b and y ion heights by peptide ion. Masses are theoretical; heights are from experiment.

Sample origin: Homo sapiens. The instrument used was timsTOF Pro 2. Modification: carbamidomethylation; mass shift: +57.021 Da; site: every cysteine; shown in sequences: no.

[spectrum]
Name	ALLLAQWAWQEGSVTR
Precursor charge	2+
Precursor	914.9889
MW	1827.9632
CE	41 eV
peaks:
[276.17, 32] (y2),
[298.21, 36] (b3),
[375.24, 26] (y3),
[411.30, 21] (b4),
[462.27, 27] (y4),
[482.33, 28] (b5),
[519.29, 24] (y5),
[610.39, 19] (b6),
[648.33, 29] (y6),
[776.39, 14] (y7),
[796.47, 20] (b7),
[867.51, 27] (b8),
[962.47, 100] (y8),
[1033.51, 41] (y9),
[1053.59, 24] (b9),
[1181.65, 16] (b10),
[1219.59, 20] (y10),
[1310.69, 16] (b11),
[1347.64, 46] (y11),
[1418.68, 10] (y12),
[1531.77, 24] (y13),
[1654.86, 13] (b15)

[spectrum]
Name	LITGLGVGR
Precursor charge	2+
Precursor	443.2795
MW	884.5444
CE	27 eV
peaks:
[331.21, 38] (y3),
[388.23, 40] (y4),
[501.31, 23] (y5),
[558.34, 49] (y6),
[659.38, 100] (y7),
[772.47, 46] (y8)

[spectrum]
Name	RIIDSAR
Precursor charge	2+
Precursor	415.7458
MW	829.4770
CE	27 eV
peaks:
[333.19, 100] (y3),
[448.22, 31] (y4),
[498.30, 74] (b4),
[561.30, 26] (y5),
[585.34, 62] (b5),
[656.37, 31] (b6),
[674.38, 22] (y6)

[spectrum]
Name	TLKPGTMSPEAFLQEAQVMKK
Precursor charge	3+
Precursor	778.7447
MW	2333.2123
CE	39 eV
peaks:
[275.21, 66] (y2),
[406.25, 100] (y3),
[440.29, 53] (b4),
[505.32, 23] (y4),
[557.28, 74] (b11++),
[611.34, 74] (y10++),
[646.86, 59] (y11++),
[687.36, 40] (b13++),
[704.41, 68] (y6),
[729.40, 26] (b7),
[759.90, 70] (y13++),
[833.45, 54] (y7),
[919.46, 51] (y16++),
[996.50, 31] (y18++),
[1074.60, 47] (y9),
[1113.56, 59] (b11),
[1518.80, 5] (y13)

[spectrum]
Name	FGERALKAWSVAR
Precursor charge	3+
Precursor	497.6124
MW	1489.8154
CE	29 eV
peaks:
[345.22, 62] (y3),
[401.73, 56] (b7++),
[432.26, 82] (y4),
[437.25, 98] (b8++),
[530.29, 82] (b9++),
[561.28, 55] (b5),
[573.81, 100] (b10++),
[579.35, 100] (y10++),
[618.34, 40] (y5),
[643.87, 82] (y11++),
[672.38, 82] (y12++),
[674.36, 76] (b6),
[689.37, 86] (y6),
[802.46, 84] (b7),
[817.47, 35] (y7),
[873.49, 60] (b8),
[1059.57, 91] (b9)

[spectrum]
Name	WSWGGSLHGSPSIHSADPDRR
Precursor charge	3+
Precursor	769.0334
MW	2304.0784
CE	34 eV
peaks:
[331.22, 100] (y2),
[543.30, 65] (y4),
[669.33, 99] (y12++),
[697.84, 79] (y13++),
[822.91, 72] (y15++),
[866.43, 98] (y16++),
[923.45, 52] (y18++),
[953.45, 96] (y8),
[987.94, 49] (b19++),
[1016.49, 60] (y19++)

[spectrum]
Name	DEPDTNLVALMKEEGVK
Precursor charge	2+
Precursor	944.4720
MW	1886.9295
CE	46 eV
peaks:
[561.29, 20] (y5),
[672.25, 59] (b6),
[689.38, 100] (y6),
[785.33, 51] (b7),
[820.42, 44] (y7),
[884.40, 23] (b8),
[933.51, 43] (y8),
[955.44, 45] (b9),
[1004.54, 68] (y9),
[1068.52, 64] (b10),
[1103.61, 51] (y10),
[1216.70, 43] (y11),
[1330.74, 23] (y12)

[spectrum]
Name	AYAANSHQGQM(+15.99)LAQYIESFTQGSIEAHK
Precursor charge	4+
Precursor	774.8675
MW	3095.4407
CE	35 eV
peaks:
[235.11, 44] (b2),
[358.16, 51] (b7++),
[377.18, 44] (b4),
[435.23, 61] (y8++),
[484.25, 35] (y4),
[491.22, 24] (b5),
[514.73, 56] (b10++),
[559.29, 57] (y10++),
[588.25, 4] (b11++),
[644.79, 52] (b12++),
[680.31, 42] (b13++),
[684.37, 25] (y6),
[723.86, 54] (y13++),
[741.39, 30] (y7),
[744.34, 37] (b14++),
[805.40, 38] (y14++),
[825.87, 40] (b15++),
[869.43, 37] (y15++),
[869.45, 100] (y8),
[882.41, 56] (b16++),
[904.94, 44] (y16++),
[961.49, 4] (y17++),
[970.50, 60] (y9),
[1028.45, 33] (b10),
[1114.51, 42] (b20++),
[1175.49, 47] (b11),
[1204.60, 22] (y11),
[1333.64, 21] (y12),
[1360.64, 25] (y24++)

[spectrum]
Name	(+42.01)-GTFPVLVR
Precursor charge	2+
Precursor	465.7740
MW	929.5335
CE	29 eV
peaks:
[274.19, 56] (y2),
[348.16, 60] (b3),
[387.27, 25] (y3),
[486.34, 84] (y4),
[583.39, 100] (y5)

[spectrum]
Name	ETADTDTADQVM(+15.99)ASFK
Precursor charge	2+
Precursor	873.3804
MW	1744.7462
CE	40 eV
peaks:
[294.18, 67] (y2),
[381.21, 92] (y3),
[452.25, 73] (y4),
[518.21, 44] (b5),
[599.29, 59] (y5),
[633.24, 84] (b6),
[698.35, 64] (y6),
[734.28, 52] (b7),
[805.32, 35] (b8),
[826.41, 51] (y7),
[920.35, 24] (b9),
[941.44, 49] (y8),
[1012.48, 100] (y9),
[1048.41, 44] (b10),
[1113.52, 49] (y10),
[1147.47, 23] (b11),
[1228.55, 58] (y11),
[1329.60, 43] (y12),
[1365.55, 28] (b13),
[1444.63, 31] (y13),
[1515.66, 41] (y14)

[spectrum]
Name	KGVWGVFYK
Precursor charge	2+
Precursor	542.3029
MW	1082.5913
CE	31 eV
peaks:
[310.18, 51] (y2),
[457.24, 100] (y3),
[471.27, 38] (b4),
[774.43, 63] (b7),
[799.41, 43] (y6),
[898.48, 39] (y7),
[937.49, 23] (b8),
[955.50, 29] (y8)

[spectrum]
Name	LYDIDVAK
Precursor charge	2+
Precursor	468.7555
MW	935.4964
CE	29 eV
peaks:
[218.15, 5] (y2),
[277.15, 14] (b2),
[317.22, 22] (y3),
[392.18, 26] (b3),
[432.25, 44] (y4),
[545.33, 32] (y5),
[620.29, 20] (b5),
[660.36, 100] (y6),
[823.42, 79] (y7)

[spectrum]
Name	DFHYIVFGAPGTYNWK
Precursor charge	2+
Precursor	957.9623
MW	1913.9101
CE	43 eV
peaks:
[333.19, 74] (y2),
[400.16, 100] (b3),
[447.24, 22] (y3),
[563.22, 61] (b4),
[676.31, 53] (b5),
[768.37, 45] (y6),
[775.38, 62] (b6),
[865.42, 36] (y7),
[922.45, 46] (b7),
[936.46, 49] (y8),
[979.47, 20] (b8),
[993.48, 36] (y9),
[1050.50, 30] (b9),
[1140.55, 37] (y10),
[1239.62, 44] (y11),
[1352.70, 26] (y12),
[1515.76, 48] (y13),
[1582.73, 50] (b14)